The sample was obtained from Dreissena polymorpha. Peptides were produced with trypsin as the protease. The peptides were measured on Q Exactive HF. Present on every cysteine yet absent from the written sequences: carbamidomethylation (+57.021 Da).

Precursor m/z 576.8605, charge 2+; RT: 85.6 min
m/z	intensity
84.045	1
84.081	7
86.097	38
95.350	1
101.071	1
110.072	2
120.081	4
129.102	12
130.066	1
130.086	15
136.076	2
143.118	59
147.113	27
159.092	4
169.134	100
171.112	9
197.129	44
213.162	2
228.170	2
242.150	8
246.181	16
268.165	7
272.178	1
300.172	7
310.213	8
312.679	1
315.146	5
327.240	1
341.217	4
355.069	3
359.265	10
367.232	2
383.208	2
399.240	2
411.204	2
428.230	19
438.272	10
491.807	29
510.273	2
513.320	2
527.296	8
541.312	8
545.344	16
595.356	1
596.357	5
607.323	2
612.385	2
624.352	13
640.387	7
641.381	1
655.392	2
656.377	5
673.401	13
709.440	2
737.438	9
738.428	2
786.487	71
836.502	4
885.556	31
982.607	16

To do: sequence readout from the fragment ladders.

Precursor: m/z 576.8605; charge: 2+; neutral mass: 1151.706 Da.

y ladder as read from the C-terminus, with water plus a proton (19.018) as the base:
y1 147.113: +128.095 = K
y2 246.181: +99.068 = V
y3 359.265: +113.084 = L/I
y4 545.344: +186.079 = W
y5 673.401: +128.057 = Q
y6 786.487: +113.086 = L/I
y7 885.556: +99.069 = V
y8 982.607: +97.051 = P
Difference between MH+ and the last y ion: 170.11 = a gap that fits A + V, or G + L/I (order open)

b ladder as read from the N-terminus, with a proton (1.007) as the base:
b2 171.112: +170.105 = a gap that fits A + V, or G + L/I (order open)
b3 268.165: +97.053 = P
b4 367.232: +99.067 = V

So far the sequence reads (170.105 Da)PVLQWLVK, with masses in place of the unread parts. L stands for leucine or isoleucine, which have the same mass.

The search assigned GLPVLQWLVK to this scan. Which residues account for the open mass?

The gap of 170.105 is GL, calculated 170.106.
Whole peptide: calculated 1151.707 Da, measured 1151.706.

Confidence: very high, 99%
Peak assignments: internal-PV-CO 169.134, y6 786.487, a2 143.118, internal-PV 197.129, imm. L/I 86.097, y7 885.556, y8++ 491.807, y1 147.113, internal-LQW 428.230, y8 982.607, y4 545.344, y2 246.181, y1-NH3 130.086, internal-PVLQW 624.352, y5 673.401, y1-H2O 129.102, y3 359.265, internal-PVLQ 438.272, b2 171.112, internal-PVLQWL 737.438, internal-LQ 242.150, internal-LQWL 541.312, internal-LPV 310.213, internal-VLQW 527.296, imm. K-NH3 84.081, internal-WL 300.172, b3 268.165, internal-QW 315.146, y5-NH3 656.377, imm. W 159.092, internal-VLQ 341.217, internal-WLV 399.240, internal-VL 213.162, b4 367.232, y2-H2O 228.170, imm. Q-NH3 84.045, internal-WL-CO 272.178, imm. Q 101.071